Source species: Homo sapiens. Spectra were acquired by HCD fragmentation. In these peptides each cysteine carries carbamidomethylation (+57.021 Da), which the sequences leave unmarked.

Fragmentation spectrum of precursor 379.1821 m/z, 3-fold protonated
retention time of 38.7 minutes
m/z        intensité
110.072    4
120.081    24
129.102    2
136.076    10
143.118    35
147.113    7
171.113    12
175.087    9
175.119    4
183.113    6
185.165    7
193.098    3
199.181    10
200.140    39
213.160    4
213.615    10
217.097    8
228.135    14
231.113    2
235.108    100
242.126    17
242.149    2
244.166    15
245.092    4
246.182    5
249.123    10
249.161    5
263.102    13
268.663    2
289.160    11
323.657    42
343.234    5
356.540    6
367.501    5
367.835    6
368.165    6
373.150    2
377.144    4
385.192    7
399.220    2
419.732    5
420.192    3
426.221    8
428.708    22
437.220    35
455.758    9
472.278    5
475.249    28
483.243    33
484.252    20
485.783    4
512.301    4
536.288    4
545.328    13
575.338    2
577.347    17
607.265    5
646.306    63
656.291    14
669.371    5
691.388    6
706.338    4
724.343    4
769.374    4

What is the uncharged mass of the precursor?
1134.524 Da, obtained as 3 × (m/z − 1.00728).

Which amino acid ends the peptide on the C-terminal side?
Arginine [R].

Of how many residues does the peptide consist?
Length: 10 residues.

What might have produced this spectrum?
{"DFNIYGHGGR": "99%"}

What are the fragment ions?
  235.108 a2
  646.306 y6
  323.657 y6++
  200.140 internal NI-CO
  437.220 y8++
  483.243 y5
  120.081 Imm-F
  428.708 y8-NH3++
  242.126 y5++
  228.135 internal NI
  263.102 b2
  289.160 y3
  213.615 y4++
  136.076 Imm-Y
  426.221 y4
  245.092 b2-H2O
  175.119 y1
  110.072 Imm-H
  377.144 b3

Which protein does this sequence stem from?
Transmembrane protein adipocyte-associated 1 (TPRA1, Q86W33), residues 182 to 191.